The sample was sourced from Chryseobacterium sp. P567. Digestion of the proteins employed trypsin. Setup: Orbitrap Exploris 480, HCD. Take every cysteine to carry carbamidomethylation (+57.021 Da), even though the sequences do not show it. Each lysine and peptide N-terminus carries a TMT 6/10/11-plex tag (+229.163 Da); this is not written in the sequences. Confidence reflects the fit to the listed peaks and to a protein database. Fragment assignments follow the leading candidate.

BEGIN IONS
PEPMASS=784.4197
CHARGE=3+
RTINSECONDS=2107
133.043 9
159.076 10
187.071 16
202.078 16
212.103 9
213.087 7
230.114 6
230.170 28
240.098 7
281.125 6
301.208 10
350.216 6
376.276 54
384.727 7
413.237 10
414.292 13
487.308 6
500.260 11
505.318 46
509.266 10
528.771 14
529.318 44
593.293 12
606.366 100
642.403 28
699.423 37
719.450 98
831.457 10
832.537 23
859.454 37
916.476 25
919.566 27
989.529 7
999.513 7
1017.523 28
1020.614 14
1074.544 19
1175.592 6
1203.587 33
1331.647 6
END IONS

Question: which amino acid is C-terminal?
K, lysine.

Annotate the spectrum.
- y3+, 606.37
- y4+, 719.45
- y1+, 376.28
- y2+, 505.32
- b3+, 529.32
- b6+, 859.45
- b5+, 699.42
- b10+, 1203.59
- b8+, 1017.52
- cleaved tag, 230.17
- b4+, 642.40
- y6+, 919.57
- b7+, 916.48
- y5+, 832.54
- b9+, 1074.54
- int(GE), 187.07
- y7+, 1020.61
- b2+, 414.29
- a6+, 831.46
- int(GT), 159.08
- b1+, 301.21
- int(QT-H2O), 212.10
- imm(C(cam)), 133.04
- a8+, 989.53
- b8-H2O+, 999.51
- b11+, 1331.65
- int(QT), 230.11
- a10+, 1175.59
- y2-H2O+, 487.31

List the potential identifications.
AIDLGCGTGEQTSILTEK (0.99)

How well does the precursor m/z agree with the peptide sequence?
A theoretical m/z of 784.4225 puts the error at -3.5 ppm.

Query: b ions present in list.
b1, b2, b3, b4, b5, b6, b7, b8, b9, b10 and b11.

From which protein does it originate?
Methyltransferase domain-containing protein (EU348_21900, A0A411DTG7, Chryseobacterium indologenes), residues 34 to 51.

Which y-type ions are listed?
y1, y2, y3, y4, y5, y6 and y7.